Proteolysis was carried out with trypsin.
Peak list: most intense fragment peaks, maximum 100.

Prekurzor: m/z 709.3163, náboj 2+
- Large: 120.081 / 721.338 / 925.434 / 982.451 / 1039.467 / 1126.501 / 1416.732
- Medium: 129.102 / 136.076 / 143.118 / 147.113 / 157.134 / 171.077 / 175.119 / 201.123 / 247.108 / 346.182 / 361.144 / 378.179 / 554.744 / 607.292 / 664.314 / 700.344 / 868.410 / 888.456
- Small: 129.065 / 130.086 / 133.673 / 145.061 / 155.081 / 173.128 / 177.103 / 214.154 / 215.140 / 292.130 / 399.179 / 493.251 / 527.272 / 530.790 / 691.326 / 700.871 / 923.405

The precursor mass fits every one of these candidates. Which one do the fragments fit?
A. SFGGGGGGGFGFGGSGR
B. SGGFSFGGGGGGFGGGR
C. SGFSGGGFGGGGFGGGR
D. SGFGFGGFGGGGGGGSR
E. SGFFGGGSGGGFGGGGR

C fits best. b and y ions matched in the spectrum: 3 for A, 8 for B, 13 for C, 4 for D and 8 for E.

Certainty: near certain, 99%
Assigned peaks: 120.081 [Imm-F]; 721.338 [y9]; 1039.467 [y13]; 1126.501 [y14]; 982.451 [y12]; 925.434 [y11]; 664.314 [y8]; 868.410 [y10]; 607.292 [y7]; 175.119 [y1]; 346.182 [y4]; 554.744 [y14-H2O++]; 361.144 [b4-H2O]; 493.251 [y5]; 292.130 [b3]; 145.061 [b2]